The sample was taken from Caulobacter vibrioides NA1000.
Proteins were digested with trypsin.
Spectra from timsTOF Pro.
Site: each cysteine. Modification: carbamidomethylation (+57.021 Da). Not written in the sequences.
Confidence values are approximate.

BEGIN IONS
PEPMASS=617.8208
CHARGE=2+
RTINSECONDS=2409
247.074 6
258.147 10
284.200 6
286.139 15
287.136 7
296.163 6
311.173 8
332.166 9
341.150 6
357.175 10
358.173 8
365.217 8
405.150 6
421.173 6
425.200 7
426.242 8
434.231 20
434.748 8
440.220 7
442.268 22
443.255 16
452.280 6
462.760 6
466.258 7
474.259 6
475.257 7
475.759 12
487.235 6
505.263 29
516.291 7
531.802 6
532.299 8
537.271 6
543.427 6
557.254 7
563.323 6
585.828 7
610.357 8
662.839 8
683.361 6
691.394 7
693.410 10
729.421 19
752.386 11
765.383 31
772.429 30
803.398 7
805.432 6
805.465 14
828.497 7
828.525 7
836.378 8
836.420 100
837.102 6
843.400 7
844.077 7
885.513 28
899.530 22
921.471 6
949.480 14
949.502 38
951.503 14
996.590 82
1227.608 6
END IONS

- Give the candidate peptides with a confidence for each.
  - DGILAM(+15.99)LASEAK - almost certain, 99%

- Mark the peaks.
  m/z 434.231: y4
m/z 505.263: y5
m/z 765.383: y7
m/z 836.420: y8
m/z 949.502: y9
m/z 475.257: y9++
m/z 531.802: y10++
m/z 286.139: b3
m/z 443.255: y9-CH4SO++
m/z 466.258: y9-H2O++
m/z 258.147: a3
m/z 585.828: prec-CH4SO++
m/z 284.200: int(GIL)
m/z 332.166: int(LAM(+15.99))

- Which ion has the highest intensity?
  The ion observed at m/z 836.420 is y8. It represents the last 8 residues (AMLASEAK), charge 1+.